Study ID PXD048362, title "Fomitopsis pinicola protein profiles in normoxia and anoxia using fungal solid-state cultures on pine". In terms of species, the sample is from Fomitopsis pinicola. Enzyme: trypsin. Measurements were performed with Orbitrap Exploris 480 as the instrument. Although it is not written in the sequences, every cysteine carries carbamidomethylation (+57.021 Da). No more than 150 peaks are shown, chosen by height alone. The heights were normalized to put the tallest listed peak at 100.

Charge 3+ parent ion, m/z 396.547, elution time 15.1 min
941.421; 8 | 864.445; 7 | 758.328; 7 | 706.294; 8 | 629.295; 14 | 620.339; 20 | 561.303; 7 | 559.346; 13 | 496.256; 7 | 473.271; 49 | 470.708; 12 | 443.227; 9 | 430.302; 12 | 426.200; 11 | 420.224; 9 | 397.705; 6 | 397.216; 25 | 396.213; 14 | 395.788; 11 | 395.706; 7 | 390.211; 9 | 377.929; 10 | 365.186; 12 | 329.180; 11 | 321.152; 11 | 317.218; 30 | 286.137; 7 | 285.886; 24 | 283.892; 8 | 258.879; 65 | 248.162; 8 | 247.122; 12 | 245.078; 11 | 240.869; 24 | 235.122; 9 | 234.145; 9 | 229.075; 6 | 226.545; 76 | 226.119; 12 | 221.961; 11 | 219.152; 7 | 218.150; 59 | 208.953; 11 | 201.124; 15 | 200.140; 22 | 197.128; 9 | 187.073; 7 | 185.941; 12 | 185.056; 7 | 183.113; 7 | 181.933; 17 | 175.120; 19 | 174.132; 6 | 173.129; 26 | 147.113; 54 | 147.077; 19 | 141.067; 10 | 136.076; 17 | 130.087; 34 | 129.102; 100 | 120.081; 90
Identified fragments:
- 147.113: y1 +K
- 218.150: y2 +A
- 317.218: y3 +V
- 430.302: y4 +L
- 559.346: y5 +E
- 200.140: b2 +AK
- 329.180: b3 +E
- 443.227: b4 +N
- 629.295: b6 +AD
- 758.328: b7 +E
- 129.102: y1-H2O
- 130.087: y1-NH3
- 201.124: y2-NH3
- 183.113: b2-NH3
- 426.200: b4-NH3
- 496.256: b5-H2O
- 219.152: y2 M+1
Rank 1: AKENADELVAK [secure]
Mods: none
Formula: C50H86N14O19
Intensity explained: 35%
Bond coverage: 8 of 10
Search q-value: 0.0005
Neutral mass: 1186.619 Da
Residues the ladder does not order: A1-K2, A5-D6